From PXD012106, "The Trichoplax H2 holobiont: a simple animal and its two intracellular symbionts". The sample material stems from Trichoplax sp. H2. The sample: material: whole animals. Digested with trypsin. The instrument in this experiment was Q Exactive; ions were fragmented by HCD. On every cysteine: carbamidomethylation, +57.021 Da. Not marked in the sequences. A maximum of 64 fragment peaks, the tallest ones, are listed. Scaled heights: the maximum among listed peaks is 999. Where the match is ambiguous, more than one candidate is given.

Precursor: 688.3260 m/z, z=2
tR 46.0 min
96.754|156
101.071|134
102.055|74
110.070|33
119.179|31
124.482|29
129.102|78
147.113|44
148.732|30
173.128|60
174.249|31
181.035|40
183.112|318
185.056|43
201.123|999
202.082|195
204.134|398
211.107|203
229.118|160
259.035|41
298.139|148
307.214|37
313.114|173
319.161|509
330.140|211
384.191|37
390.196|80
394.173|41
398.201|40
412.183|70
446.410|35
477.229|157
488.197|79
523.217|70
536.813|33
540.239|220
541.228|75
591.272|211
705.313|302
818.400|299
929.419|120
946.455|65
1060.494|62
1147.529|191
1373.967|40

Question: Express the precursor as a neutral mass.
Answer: First m/z − 1.00728, then × 2: 1374.637 Da.

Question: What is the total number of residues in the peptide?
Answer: The peptide has 13 residues.

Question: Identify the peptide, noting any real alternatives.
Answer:
  EVSNQLNNSAN(+0.98)GK (prob. 0.99)

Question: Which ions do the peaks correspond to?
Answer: 201.12 a2, 319.16 y3, 204.13 y2, 705.31 y7, 818.40 y8, 540.24 b5-H2O, 330.14 internal-SNQ, 591.27 y6, 211.11 b2-H2O, 202.08 internal-SN, 1147.53 y11, 229.12 b2, 477.23 y5, 298.14 b3-H2O, 101.07 imm Q, 390.20 y4, 129.10 y1-H2O, 541.23 b5-NH3, 102.06 a1, 412.18 b4-H2O, 946.46 y9, 1060.49 y10, 147.11 y1

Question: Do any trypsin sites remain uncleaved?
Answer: Zero missed sites.

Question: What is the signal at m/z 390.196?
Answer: For m/z 390.196, the assignment is y4: the last 4 residues (ANGK), charge 1+.

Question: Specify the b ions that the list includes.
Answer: b2.